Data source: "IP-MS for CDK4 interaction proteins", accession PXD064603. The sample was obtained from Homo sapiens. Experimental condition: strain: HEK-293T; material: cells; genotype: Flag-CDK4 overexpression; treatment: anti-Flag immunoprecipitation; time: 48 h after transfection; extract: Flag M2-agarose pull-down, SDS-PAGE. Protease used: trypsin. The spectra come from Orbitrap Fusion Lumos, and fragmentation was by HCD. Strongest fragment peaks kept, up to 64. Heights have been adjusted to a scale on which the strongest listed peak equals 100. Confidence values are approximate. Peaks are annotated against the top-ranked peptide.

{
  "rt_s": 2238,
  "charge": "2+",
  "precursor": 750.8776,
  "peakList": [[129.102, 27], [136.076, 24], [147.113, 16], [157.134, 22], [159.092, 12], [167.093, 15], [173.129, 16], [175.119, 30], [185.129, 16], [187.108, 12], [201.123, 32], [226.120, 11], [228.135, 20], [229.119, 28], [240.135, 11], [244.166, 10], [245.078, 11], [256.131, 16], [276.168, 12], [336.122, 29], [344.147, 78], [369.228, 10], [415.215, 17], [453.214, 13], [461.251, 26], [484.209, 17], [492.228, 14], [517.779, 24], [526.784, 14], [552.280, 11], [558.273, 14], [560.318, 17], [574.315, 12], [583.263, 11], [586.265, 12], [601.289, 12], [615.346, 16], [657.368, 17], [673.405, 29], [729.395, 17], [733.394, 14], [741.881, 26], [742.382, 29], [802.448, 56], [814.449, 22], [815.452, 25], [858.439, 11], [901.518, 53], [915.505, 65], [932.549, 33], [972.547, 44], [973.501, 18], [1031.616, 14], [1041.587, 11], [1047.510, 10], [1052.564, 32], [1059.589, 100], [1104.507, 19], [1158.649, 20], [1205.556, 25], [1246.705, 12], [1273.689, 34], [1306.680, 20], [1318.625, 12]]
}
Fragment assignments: 175.119: y1+, 814.449: y6+, 915.505: y7+, 1052.564: y8+, 526.784: y8++, 336.122: b3+, 586.265: b5+, 517.779: y8-H2O++, 574.315: y9-H2O++, 558.273: a5+, 741.881: precursor-H2O++, 742.382: precursor-NH3++, 136.076: imm Y
Peptide candidates:
* YGDLHTYLLYSR - very likely, 90%
Modifications: none; Calculated mass: 1499.7409 Da; Matched intensity: 23%; Bond coverage: 5 of 11; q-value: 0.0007; Protein: Tyrosine-protein kinase Mer (MERTK, Q12866); Residues: 676-687; Order not fixed by the main ion series: Y1-D3, Y7-S11